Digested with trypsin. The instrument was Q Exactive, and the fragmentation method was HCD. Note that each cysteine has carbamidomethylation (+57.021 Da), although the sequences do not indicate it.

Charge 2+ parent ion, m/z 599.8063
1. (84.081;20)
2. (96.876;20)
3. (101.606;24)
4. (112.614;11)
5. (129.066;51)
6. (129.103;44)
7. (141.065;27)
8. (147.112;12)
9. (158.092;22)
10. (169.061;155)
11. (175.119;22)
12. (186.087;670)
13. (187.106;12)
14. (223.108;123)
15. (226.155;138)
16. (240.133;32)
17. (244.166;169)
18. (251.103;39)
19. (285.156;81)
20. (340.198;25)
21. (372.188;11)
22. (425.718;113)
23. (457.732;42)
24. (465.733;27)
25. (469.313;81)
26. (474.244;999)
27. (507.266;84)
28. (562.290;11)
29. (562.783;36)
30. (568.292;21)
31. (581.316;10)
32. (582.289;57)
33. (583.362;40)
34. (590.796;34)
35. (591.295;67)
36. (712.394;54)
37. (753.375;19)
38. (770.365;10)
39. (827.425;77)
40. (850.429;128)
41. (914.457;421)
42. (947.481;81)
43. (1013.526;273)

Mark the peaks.
y1 +K at 147.11, y2 +P at 244.17, y4 +PK at 469.31, y5 +N at 583.36, y6 +E at 712.39, y7 +D at 827.43, y8 +S at 914.46, y8²⁺ at 457.73, y9 +V at 1013.53, y9²⁺ at 507.27, b2 +GQ at 186.09, b3 +V at 285.16, b4 +S at 372.19, y1-H2O at 129.10, y2-H2O at 226.16, y10-H2O²⁺ at 562.29, y10-NH3²⁺ at 562.78, b2-NH3 at 169.06, a2 at 158.09, parent-H2O²⁺ at 590.80, parent-NH3²⁺ at 591.30, VS internal at 187.11, NPK internal at 340.20, imm K-NH3 at 84.08

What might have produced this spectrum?
GQVSDENPKPK
Match probability: 99%
Probable second peptide in the scan: SYPPGQHGQAR (2+, m/z 599.29): y1 at 175.12, b2 at 251.10, y5 at 568.29, y7 at 753.38, y8 at 850.43, y9 at 947.48